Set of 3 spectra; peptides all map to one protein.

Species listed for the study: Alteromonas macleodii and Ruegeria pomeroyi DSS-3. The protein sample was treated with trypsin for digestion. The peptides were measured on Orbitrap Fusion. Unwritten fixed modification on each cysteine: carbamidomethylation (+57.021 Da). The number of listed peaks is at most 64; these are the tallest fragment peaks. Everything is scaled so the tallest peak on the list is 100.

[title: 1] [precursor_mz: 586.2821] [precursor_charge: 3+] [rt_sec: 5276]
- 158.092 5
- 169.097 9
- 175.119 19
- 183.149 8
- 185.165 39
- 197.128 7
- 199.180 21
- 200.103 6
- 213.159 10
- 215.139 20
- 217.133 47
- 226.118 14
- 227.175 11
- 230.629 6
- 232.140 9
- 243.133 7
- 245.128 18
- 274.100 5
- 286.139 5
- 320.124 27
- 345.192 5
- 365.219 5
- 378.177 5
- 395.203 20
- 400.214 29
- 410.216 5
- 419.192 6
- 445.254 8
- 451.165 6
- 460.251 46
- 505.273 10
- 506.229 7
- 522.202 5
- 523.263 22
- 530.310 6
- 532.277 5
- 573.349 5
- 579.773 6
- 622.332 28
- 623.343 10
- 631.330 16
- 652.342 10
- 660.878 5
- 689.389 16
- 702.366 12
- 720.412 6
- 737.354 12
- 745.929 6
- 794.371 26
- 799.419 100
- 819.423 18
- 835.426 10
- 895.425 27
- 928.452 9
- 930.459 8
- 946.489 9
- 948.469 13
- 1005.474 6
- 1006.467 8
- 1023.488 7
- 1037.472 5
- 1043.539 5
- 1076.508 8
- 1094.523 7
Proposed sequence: VIDGFMAQTGDVQYGR [near certain]
Interpreted peaks: 158.092 [y1-NH3]; 175.119 [y1]; 185.165 [a2]; 213.159 [b2]; 232.140 [y2]; 286.139 [int(IDG)]; 320.124 [int(DGF)]; 378.177 [y3-NH3]; 395.203 [y3]; 451.165 [int(DGFM)]; 523.263 [y4]; 532.277 [b5]; 622.332 [y5]; 737.354 [y6]; 794.371 [y7]; 895.425 [y8]; 1005.474 [y9-H2O]; 1006.467 [y9-NH3]; 1023.488 [y9]; 1076.508 [y10-H2O]; 1094.523 [y10]

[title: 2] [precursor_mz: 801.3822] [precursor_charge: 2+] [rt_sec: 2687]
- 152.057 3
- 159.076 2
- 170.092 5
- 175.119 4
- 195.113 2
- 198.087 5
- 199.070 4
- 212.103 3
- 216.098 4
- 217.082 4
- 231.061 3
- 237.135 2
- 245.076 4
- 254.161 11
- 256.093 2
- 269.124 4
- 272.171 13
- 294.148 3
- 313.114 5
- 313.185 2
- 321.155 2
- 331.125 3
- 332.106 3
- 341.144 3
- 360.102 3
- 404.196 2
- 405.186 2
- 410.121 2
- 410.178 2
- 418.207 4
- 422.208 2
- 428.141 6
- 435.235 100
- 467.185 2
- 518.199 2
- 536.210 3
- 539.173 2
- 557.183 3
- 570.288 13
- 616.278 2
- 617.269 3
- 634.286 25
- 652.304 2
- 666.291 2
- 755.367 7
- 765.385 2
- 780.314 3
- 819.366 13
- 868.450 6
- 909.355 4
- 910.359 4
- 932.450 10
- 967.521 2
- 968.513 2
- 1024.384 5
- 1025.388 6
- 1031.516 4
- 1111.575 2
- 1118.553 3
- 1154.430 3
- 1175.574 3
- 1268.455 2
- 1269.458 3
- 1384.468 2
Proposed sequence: GTGPNGSVIGQPDQM(+15.99)K [near certain]
Interpreted peaks: 159.076 [b2]; 198.087 [b3-H2O]; 216.098 [b3]; 269.124 [int(GPN)]; 294.148 [y2]; 341.144 [int(QPD)]; 404.196 [y3-H2O]; 422.208 [y3]; 467.185 [b6-NH3]; 570.288 [y5-CH4SO]; 616.278 [y5-H2O]; 634.286 [y5]; 652.304 [b8-H2O]; 755.367 [y7-CH4SO]; 765.385 [b9-H2O]; 819.366 [y7]; 868.450 [y8-CH4SO]; 932.450 [y8]; 967.521 [y9-CH4SO]; 1031.516 [y9]; 1111.575 [y11-CH4SO]; 1118.553 [y10]; 1175.574 [y11]
Probable co-eluting peptide: GGTDDEDEDDDPRY (2+, m/z 799.79): 331.125 [b4]; 435.235 [y3]; 780.314 [y6]; 909.355 [y7]; 1024.384 [y8]; 1268.455 [y10]

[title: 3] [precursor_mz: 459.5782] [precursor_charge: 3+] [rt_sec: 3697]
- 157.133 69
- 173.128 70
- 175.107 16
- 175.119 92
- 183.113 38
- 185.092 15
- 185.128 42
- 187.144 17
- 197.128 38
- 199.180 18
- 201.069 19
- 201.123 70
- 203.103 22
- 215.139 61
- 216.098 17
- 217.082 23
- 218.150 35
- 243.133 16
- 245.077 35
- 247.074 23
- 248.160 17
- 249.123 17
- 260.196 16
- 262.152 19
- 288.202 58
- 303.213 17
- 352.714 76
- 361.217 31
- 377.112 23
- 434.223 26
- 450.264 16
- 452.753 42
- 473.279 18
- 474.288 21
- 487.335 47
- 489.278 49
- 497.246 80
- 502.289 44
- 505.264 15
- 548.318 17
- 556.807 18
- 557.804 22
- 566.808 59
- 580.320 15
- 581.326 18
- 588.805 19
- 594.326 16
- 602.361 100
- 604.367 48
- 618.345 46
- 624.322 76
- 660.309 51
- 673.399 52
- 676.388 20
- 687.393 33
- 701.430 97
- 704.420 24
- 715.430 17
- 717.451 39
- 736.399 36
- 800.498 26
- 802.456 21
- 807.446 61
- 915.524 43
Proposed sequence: VTGGM(+15.99)DVVDAIKR [near certain]
Interpreted peaks: 173.128 [a2]; 175.119 [y1]; 183.113 [b2-H2O]; 201.123 [b2]; 216.098 [int(TGG)]; 303.213 [y2]; 377.112 [int(GGM(+15.99)D)]; 487.335 [y4]; 556.807 [y11-CH4SO(2+)]; 588.805 [y11(2+)]; 602.361 [y5]; 701.430 [y6]; 800.498 [y7]; 915.524 [y8]
Probable co-eluting peptide: RPQDYVALTDAK (3+, m/z 459.58): 218.150 [y2]; 434.223 [y4]; 497.246 [b4]; 618.345 [y6]; 660.309 [b5]

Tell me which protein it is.
Peptidyl-prolyl cis-trans isomerase (SPO2233, Q5LR96, Ruegeria pomeroyi).

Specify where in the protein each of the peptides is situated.
VIDGFMAQTGDVQYGR (65-80), VTGGMDVVDAIKR (147-159), GTGPNGSVIGQPDQMK (160-175).

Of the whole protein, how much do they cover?
Covered: 45 of 181 residues = 25%.